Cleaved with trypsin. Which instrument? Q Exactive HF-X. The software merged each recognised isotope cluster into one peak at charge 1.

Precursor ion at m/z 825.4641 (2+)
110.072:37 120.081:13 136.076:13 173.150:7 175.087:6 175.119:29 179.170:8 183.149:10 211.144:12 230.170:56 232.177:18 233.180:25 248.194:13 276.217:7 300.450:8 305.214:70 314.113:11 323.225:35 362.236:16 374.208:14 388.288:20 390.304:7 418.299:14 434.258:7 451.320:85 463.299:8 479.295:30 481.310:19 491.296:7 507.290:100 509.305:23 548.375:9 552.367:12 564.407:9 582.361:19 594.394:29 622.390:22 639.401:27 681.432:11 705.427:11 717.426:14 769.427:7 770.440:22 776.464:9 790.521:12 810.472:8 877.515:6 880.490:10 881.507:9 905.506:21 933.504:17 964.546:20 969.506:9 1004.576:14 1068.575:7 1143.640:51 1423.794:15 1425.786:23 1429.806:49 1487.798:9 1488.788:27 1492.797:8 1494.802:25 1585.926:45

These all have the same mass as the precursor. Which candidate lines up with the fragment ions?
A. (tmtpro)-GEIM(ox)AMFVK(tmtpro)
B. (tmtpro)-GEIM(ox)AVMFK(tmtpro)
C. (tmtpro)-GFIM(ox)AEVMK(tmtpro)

Answer: C
Matched b and y fragment ions: 2 for A, 2 for B and 11 for C.

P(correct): 99%
Peak labels: imm F = 120.081, intact tag = 305.214, b1 = 362.236, y1 = 451.320, a2 = 481.310, b2-H2O = 491.296, b2 = 509.305, y2 = 582.361, a3 = 594.394, b3 = 622.390, y3 = 681.432, b4-CH4SO = 705.427, b4 = 769.427, b5-CH4SO = 776.464, y4 = 810.472, y5 = 881.507, b6-CH4SO = 905.506, y6-CH4SO = 964.546, b6 = 969.506, b7-CH4SO = 1004.576, b7 = 1068.575